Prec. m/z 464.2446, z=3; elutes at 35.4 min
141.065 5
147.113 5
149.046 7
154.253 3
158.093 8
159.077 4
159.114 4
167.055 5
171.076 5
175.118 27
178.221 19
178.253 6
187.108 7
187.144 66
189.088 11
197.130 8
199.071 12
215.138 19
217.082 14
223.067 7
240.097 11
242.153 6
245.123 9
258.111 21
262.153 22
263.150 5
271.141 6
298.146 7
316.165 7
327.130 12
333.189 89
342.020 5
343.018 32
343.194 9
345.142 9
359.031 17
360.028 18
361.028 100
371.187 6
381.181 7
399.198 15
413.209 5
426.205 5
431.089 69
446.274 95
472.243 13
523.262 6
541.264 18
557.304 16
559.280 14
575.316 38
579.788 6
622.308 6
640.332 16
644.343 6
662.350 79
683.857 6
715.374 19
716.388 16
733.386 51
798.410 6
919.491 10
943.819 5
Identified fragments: y1 +R (175.118), y2 +S (262.153), y3 +A (333.189), y4 +L (446.274), y5 +E (575.316), y6 +S (662.350), y7 +A (733.386), y9 +SV (919.491), b2 +TL (215.138), b3 +Q (343.194), b4 +E (472.243), b5 +S (559.280), y1-NH3 (158.093), y2-NH3 (245.123), y3-NH3 (316.165), y5-H2O (557.304), y6-H2O (644.343), y7-H2O (715.374), y11-H2O++ (579.788), b2-H2O (197.130), b5-H2O (541.264), b6-H2O (640.332), b8-H2O (798.410), a2 (187.144), int AS-H2O (141.065), int AS (159.077), int SV-CO (159.114), int SV (187.108), int ES-CO (189.088), int ES-H2O (199.071), int ES (217.082), int QE-H2O (240.097), int LQ (242.153), int QE (258.111), int QES-H2O (327.130), int QES (345.142)
ID: TLQESVASELASR 99%
Formula: C57H99N17O23
Precursor error: +1.4 ppm
Bond coverage: 11 of 12
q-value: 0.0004
Source protein: Uncharacterized protein (I4F81_012240, A0ACC3CHW7)
Position in protein: 311-323
Observed mass: 1389.712 Da
Residues whose order the peaks leave open: T1-L2

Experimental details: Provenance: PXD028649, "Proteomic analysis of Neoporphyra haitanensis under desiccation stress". Material from Pyropia haitanensis was analysed. Recorded for this sample: material: thalli; treatment: hydrated (control). enzyme=trypsin. Fragmentation was carried out by HCD, with Orbitrap Fusion Lumos as the instrument.